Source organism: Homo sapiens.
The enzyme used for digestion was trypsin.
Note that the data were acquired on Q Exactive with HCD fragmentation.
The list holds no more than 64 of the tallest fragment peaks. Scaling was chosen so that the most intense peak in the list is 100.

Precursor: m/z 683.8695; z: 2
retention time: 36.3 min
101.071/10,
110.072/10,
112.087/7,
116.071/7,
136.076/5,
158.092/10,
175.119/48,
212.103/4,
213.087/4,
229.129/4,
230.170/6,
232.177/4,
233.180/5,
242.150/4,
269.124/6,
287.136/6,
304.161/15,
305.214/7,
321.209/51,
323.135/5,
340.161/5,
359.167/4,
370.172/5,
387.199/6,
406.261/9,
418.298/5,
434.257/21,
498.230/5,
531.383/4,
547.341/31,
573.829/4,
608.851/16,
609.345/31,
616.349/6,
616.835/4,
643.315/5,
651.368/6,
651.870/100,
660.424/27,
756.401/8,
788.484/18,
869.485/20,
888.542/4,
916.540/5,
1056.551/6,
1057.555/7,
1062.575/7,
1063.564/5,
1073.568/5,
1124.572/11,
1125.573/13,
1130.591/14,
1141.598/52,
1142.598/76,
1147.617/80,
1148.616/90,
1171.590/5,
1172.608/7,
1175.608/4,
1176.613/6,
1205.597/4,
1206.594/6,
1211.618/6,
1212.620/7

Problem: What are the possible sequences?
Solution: [TMTpro]-ELLQQM[Oxidation]ER
Assignment confidence: almost certain

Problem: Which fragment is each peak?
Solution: 651.87 = prec-CH4SO++, 175.12 = y(1)+, 547.34 = b(2)+, 660.42 = b(3)+, 434.26 = b(1)+, 869.49 = y(7)-CH4SO+, 788.48 = b(4)+, 304.16 = y(2)+, 101.07 = imm. Q, 158.09 = y(1)-NH3+, 406.26 = a(1)+, 756.40 = y(6)-CH4SO+, 305.21 = cleaved tag, 112.09 = imm. R-NH3, 287.14 = y(2)-NH3+, 387.20 = y(3)-CH4SO+, 916.54 = b(5)+, 643.32 = y(5)-CH4SO+, 888.54 = a(5)+